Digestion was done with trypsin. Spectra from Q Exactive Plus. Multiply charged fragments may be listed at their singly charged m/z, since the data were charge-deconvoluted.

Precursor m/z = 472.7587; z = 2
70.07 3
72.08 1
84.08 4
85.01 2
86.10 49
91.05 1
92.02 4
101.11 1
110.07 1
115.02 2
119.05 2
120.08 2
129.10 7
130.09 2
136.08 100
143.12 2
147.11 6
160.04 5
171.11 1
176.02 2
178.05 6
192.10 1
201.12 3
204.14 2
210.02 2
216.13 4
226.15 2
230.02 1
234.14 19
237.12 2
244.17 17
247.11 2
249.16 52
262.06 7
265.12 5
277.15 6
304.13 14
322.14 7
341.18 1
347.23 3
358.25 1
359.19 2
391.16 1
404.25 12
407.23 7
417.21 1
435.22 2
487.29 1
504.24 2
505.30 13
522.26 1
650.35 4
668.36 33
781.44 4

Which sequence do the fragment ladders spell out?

The uncharged mass of the precursor at m/z 472.7587 (2+) is 943.503 Da.

For the y series, read from the C-terminus and start from water plus a proton (19.018):
y1 147.11: +128.09 = K
y2 234.14: +87.03 = S
y3 347.23: +113.09 = L/I
y4 404.25: +57.02 = G
y5 505.30: +101.05 = T
y6 668.36: +163.06 = Y
y7 781.44: +113.08 = L/I
How far from the last y ion to MH+? 163.07 = Y

The spectrum is assigned to YIYTGLSK, calculated mass 943.501 Da. The ladders do not distinguish L from I.

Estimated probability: 99%
Explained peaks: 147.11 y1 +K | 234.14 y2 +S | 347.23 y3 +L | 404.25 y4 +G | 505.30 y5 +T | 668.36 y6 +Y | 781.44 y7 +I | 277.15 b2 +YI | 129.10 y1-H2O | 130.09 y1-NH3 | 216.13 y2-H2O | 487.29 y5-H2O | 650.35 y6-H2O | 249.16 a2 | 143.12 internal GL-CO | 171.11 internal GL | 201.12 internal LS | 237.12 internal YT-CO | 247.11 internal YT-H2O | 265.12 internal YT | 304.13 internal YTG-H2O | 322.14 internal YTG | 359.19 internal TGLS | 435.22 internal IYTG | 84.08 imm(K-NH3) | 86.10 imm(L/I) | 101.11 imm(K) | 136.08 imm(Y)